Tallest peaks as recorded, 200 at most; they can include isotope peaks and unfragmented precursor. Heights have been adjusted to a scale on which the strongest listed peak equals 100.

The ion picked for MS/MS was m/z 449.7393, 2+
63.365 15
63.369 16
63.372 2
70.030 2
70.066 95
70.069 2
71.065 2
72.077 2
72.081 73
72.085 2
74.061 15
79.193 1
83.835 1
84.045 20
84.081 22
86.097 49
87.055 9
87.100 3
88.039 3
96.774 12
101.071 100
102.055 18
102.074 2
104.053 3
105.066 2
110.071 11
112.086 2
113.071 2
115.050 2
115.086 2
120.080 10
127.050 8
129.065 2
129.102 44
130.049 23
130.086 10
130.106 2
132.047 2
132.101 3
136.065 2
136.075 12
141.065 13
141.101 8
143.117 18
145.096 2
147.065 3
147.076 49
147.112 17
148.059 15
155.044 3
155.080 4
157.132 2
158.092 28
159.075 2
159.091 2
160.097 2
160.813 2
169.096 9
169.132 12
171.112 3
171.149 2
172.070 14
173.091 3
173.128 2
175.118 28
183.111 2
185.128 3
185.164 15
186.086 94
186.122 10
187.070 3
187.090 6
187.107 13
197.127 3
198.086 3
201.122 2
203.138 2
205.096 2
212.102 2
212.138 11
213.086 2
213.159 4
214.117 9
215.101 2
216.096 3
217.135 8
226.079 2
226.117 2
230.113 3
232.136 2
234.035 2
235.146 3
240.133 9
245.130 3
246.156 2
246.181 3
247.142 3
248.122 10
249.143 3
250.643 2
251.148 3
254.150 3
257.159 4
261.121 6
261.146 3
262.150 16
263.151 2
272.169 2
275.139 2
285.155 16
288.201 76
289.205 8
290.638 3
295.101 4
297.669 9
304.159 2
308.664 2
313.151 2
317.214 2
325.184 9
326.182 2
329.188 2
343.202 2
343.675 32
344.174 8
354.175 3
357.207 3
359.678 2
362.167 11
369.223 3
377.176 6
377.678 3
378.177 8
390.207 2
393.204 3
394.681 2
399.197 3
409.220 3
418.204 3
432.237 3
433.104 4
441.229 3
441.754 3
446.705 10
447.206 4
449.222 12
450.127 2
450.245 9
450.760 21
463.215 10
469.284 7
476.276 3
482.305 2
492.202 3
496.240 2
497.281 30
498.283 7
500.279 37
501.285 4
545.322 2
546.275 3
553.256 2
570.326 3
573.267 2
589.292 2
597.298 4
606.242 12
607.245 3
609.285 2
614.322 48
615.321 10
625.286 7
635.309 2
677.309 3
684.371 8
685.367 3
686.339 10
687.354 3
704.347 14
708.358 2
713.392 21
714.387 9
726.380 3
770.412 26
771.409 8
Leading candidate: [+57.0215]-AGVNPDIR (highly likely)
Mods: carbamidomethylation on the N-terminus; Error: -3.1 ppm; Bonds covered: 6 of 7; Measured neutral mass: 897.464 Da; Order taken from the database: P5-D6
Peak identities: 101.071 [a1], 70.066 [immonium P], 186.086 [b2], 288.201 [y2], 72.081 [immonium V], 86.097 [immonium L/I], 614.322 [y5], 500.279 [y4], 175.118 [y1], 158.092 [a2], 770.412 [y7], 713.392 [y6], 285.155 [b3], 615.321 [y5 iso1], 186.122 [internal VN-CO], 87.055 [immonium N], 214.117 [internal VN], 771.409 [y7 iso1], 289.205 [y2 iso1], 187.090 [b2 iso1], 501.285 [y4 iso1], 597.298 [y5-NH3], 257.159 [a3], 88.039 [immonium D], 399.197 [b4], 87.100 [immonium L/I iso1], 441.229 [parent-NH3^2+], 129.065 [b1], 213.086 [internal PD], 112.086 [immonium R-NH3], 212.102 [internal NP], 250.643 [y4^2+], 102.074 [a1 iso1]

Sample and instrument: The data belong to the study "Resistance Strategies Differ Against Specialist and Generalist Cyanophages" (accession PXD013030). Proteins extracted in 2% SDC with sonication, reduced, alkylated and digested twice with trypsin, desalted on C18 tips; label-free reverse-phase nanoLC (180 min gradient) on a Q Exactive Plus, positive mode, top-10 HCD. Conditions of this sample: organism: Synechococcus; treatment: cyanophage infection. Digested with trypsin. Peptide fragmentation: HCD.